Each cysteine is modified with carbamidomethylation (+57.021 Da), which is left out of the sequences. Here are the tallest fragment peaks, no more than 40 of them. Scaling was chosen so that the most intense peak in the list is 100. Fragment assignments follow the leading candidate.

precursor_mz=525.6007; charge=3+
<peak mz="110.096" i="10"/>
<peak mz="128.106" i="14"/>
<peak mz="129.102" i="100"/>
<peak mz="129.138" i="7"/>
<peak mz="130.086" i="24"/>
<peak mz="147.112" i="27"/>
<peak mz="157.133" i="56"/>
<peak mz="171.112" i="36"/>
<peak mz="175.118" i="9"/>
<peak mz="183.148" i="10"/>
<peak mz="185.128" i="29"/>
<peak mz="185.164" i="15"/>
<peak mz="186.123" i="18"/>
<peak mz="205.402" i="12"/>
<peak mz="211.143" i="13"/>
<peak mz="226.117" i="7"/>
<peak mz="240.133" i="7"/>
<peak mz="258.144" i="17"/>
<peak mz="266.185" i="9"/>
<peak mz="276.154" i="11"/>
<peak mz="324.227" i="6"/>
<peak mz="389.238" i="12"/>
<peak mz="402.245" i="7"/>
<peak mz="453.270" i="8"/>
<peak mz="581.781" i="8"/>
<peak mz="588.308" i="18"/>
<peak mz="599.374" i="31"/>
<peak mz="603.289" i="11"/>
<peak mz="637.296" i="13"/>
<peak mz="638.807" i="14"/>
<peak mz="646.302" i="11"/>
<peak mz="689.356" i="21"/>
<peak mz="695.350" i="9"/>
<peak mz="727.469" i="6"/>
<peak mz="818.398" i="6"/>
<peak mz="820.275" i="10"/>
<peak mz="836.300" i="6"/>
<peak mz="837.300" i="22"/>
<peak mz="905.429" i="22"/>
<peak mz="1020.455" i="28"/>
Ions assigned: y1 +K 147.112 | y2 +E 276.154 | y3 +L 389.238 | y5 +PL 599.374 | y6 +K 727.469 | y9^2 +CCD 581.781 | y10^2 +E 646.302 | y1-H2O 129.102 | y1-NH3 130.086 | y2-H2O 258.144 | y10-H2O^2 637.296 | b2-H2O 266.185 | a1 128.106 | int PLL 324.227 | int PLLE 453.270
Proposed peptide: (+42.01)-LKECCDKPLLEK (0.70); alternatively LK(+42.01)ECCDKPLLEK (0.30)
From protein: Albumin (ALB, P02769) | Taxon: Bos taurus | Neutral mass: 1573.780 Da
Likely interfering peptide: ALLAGKDSETGENIR (3+), giving y1 175.118 | b2 185.128 | y3 402.245 | y5 588.308 | y6 689.356 | y7 818.398 | y8 905.429 | y9 1020.455

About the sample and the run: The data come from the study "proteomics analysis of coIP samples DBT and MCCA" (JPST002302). Sample from Mus musculus. Sample details: genotype: wild type; treatment: anti-DBT antibody pull-down. Digestion of the proteins employed trypsin. Acquisition details: instrument Q Exactive, fragmentation HCD.